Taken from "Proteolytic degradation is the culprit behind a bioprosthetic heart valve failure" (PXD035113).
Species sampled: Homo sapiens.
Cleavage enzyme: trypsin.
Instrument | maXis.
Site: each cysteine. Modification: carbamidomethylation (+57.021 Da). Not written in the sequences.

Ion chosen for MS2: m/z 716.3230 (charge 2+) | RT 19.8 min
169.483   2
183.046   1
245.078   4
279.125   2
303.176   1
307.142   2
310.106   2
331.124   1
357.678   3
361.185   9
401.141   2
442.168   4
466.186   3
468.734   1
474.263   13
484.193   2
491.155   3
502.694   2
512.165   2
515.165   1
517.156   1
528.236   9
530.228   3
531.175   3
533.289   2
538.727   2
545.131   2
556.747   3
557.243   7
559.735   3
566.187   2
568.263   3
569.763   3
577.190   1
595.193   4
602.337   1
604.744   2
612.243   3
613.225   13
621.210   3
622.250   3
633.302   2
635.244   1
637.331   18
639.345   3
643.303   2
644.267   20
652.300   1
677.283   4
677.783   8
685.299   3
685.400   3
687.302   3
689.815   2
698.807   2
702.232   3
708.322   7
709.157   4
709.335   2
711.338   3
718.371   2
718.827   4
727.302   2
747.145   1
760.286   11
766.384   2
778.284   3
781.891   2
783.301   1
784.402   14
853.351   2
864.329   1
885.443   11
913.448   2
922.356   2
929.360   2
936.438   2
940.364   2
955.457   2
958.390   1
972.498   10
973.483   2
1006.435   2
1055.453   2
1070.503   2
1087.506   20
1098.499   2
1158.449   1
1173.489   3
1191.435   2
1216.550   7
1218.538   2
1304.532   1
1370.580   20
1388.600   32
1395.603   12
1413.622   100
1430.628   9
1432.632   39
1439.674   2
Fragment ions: 1087.506 -> y9+, 637.331 -> y5+, 784.402 -> y6+, 474.263 -> y4+, 885.443 -> y7+, 361.185 -> y3+, 1216.550 -> y10+, 778.284 -> b7-NH3+, 955.457 -> y8-NH3+, 766.384 -> y6-H2O+, 940.364 -> b8-H2O+, 958.390 -> b8+, 652.300 -> y11++
Top candidate: QSEDSTFYLGER
Confidence: 99%
Next best: n/a
Modifications: none
Molecular formula: C61H90N16O24
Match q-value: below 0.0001
Source protein: Ceruloplasmin (CP, P00450)
Position in protein: 721-732